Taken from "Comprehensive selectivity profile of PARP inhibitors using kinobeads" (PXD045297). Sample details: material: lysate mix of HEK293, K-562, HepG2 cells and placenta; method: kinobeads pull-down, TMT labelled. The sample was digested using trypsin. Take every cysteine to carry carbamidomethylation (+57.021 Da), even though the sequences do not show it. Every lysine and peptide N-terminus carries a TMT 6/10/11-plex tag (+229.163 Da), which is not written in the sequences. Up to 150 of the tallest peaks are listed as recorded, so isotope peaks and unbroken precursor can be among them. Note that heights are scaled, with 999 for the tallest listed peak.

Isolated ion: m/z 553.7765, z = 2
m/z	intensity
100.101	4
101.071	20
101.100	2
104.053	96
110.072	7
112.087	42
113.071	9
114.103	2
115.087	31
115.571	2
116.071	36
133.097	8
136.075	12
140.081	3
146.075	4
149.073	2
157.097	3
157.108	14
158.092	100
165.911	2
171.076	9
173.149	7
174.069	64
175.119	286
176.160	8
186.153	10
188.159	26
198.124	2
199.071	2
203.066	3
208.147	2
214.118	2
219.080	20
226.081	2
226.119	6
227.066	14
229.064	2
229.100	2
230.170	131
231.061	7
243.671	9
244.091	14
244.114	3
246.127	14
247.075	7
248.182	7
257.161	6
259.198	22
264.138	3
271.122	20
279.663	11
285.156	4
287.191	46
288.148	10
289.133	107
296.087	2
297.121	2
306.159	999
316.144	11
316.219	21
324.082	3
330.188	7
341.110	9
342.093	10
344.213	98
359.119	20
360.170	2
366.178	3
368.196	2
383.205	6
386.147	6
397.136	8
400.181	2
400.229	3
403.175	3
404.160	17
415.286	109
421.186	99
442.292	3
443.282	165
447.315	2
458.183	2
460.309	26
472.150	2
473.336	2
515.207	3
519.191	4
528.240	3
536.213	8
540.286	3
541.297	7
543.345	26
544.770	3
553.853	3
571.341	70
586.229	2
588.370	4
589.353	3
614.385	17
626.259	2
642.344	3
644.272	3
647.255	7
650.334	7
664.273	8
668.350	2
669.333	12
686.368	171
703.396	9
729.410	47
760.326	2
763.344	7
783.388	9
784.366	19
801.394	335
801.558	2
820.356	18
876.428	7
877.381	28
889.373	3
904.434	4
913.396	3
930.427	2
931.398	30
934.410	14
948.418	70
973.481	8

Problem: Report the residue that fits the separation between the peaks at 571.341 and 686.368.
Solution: A difference of 115.027 is observed; it matches aspartate (D), residue mass 115.027.

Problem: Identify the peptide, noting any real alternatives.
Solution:
1. GGVQDDMR: confident

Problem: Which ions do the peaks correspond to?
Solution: 306.159 [y2] | 801.394 [b6] | 175.119 [y1] | 686.368 [b5] | 443.282 [b3] | 230.170 [intact tag] | 415.286 [a3] | 289.133 [y2-NH3] | 158.092 [y1-NH3] | 421.186 [y3] | 344.213 [b2] | 104.053 [immonium M] | 571.341 [b4] | 287.191 [b1] | 112.087 [immonium R-NH3] | 543.345 [a4] | 259.198 [a1] | 316.219 [a2] | 101.071 [immonium Q] | 219.080 [int(DM-CO)] | 359.119 [int(QDD)] | 784.366 [b6-NH3] | 820.356 [y7] | 404.160 [y3-NH3] | 157.108 [y1-H2O] | 244.091 [int(QD)] | 288.148 [y2-H2O] | 783.388 [b6-H2O] | 536.213 [y4] | 664.273 [y5] | 763.344 [y6] | 231.061 [int(DD)] | 247.075 [int(DM)] | 285.156 [int(GVQ)] | 519.191 [y4-NH3] | 157.097 [int(GV)] | 544.770 [p-H2O²⁺] | 403.175 [y3-H2O] | 203.066 [int(DD-CO)] | 400.181 [int(GVQD)] | 668.350 [b5-H2O]

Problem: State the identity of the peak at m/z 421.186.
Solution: The peak at m/z 421.186 belongs to y3, i.e. the last 3 residues (DMR), charge 1+.